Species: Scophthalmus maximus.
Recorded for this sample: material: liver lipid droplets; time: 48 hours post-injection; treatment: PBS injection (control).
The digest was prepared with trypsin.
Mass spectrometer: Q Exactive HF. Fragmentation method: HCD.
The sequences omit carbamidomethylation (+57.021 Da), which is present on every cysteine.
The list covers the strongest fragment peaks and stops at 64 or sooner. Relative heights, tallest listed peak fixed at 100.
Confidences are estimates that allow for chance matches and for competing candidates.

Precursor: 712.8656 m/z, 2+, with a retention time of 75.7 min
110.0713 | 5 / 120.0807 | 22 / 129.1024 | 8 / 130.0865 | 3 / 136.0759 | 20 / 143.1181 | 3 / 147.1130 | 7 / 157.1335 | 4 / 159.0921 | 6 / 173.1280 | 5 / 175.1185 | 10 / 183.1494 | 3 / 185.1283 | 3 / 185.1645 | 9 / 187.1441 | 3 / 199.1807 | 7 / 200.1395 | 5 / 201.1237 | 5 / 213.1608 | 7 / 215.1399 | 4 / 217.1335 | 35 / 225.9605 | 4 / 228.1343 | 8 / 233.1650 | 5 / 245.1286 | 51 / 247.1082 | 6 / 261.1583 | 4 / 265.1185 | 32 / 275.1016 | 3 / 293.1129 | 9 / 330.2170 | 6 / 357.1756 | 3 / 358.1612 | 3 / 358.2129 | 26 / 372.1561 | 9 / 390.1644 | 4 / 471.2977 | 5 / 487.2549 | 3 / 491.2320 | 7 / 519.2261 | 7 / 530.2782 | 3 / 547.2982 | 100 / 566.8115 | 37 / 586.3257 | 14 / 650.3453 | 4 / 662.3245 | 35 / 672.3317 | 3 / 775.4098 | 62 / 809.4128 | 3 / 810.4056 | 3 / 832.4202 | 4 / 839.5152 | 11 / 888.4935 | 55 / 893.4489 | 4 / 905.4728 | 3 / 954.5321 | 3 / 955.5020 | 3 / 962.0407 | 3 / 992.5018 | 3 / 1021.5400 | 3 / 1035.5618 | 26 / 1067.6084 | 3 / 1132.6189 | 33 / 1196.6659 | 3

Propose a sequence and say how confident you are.
#1 EYPFILDPFQR (confidence 0.99)

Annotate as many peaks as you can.
120.0807 -> imm. F; 136.0759 -> imm. Y; 175.1185 -> y1; 217.1335 -> int. PF-CO; 233.1650 -> int. FI-CO; 245.1286 -> int. PF; 261.1583 -> int. FI; 265.1185 -> a2; 275.1016 -> b2-H2O; 293.1129 -> b2; 358.2129 -> int. PFI; 372.1561 -> b3-H2O; 390.1644 -> b3; 471.2977 -> int. PFIL; 519.2261 -> b4-H2O; 547.2982 -> y4; 566.8115 -> y9++; 586.3257 -> int. PFILD; 662.3245 -> y5; 775.4098 -> y6; 888.4935 -> y7; 1035.5618 -> y8; 1132.6189 -> y9

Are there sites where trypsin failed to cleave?
Zero missed sites.

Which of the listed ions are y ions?
y1, y4, y5, y6, y7, y8 and y9.